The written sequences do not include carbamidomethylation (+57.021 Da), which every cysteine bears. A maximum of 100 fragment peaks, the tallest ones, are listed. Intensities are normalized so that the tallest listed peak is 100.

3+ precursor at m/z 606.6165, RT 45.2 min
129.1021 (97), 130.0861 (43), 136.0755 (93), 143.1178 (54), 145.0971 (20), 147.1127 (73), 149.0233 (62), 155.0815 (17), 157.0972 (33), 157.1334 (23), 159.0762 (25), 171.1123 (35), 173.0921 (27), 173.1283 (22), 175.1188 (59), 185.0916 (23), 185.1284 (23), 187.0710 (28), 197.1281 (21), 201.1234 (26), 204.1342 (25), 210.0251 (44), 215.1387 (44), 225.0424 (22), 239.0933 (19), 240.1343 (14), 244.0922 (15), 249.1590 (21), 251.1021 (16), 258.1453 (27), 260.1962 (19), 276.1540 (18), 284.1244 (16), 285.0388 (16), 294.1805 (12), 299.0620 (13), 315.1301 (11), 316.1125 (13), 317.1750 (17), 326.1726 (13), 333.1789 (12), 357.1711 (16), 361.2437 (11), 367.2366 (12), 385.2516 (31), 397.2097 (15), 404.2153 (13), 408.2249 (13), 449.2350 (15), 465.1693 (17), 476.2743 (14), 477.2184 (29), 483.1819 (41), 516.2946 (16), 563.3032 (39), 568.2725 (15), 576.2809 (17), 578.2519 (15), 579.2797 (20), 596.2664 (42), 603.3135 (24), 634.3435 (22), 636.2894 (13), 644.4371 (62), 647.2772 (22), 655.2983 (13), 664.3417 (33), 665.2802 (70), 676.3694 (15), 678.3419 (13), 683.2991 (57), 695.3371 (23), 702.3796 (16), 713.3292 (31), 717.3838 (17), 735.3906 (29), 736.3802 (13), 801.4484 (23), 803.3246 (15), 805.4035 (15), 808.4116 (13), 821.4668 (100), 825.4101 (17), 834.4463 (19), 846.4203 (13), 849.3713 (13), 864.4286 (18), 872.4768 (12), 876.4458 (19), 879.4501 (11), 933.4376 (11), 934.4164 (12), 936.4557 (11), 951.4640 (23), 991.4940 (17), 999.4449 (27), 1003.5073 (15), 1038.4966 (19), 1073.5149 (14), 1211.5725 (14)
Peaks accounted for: 129.1021 = y_1-H2O, 147.1127 = y_1, 665.2802 = b_6-H2O, 683.2991 = b_6, 130.0861 = y_1-NH3, 596.2664 = b_5, 483.1819 = b_4, 563.3032 = y_5, 735.3906 = y_7, 258.1453 = y_2-H2O, 951.4640 = y_9, 634.3435 = y_6, 1038.4966 = y_10, 276.1540 = y_2, 864.4286 = y_8, 465.1693 = b_4-H2O, 717.3838 = y_7-H2O, 578.2519 = b_5-H2O, 568.2725 = y_11++, 476.2743 = y_4, 849.3713 = b_8-H2O, 846.4203 = y_8-H2O
Top candidate: HTEDLSPSSETASSIEK (almost certain)
Modifications: none
Chemical formula: C74H120N20O33
Monoisotopic mass: 1816.8327 Da
Precursor error: -2.7 ppm
Bond coverage: 12 of 16
Source protein: Protein phosphatase 1 binding protein, putative (A0A3Q0KQ98)
Protein positions: 393-409
Precursor neutral mass: 1816.828 Da

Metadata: Derived from Schistosoma mansoni. Experimental condition: material: male posterior third (back end); time: adult, 45 days after mouse infection; sex: male. enzyme=trypsin.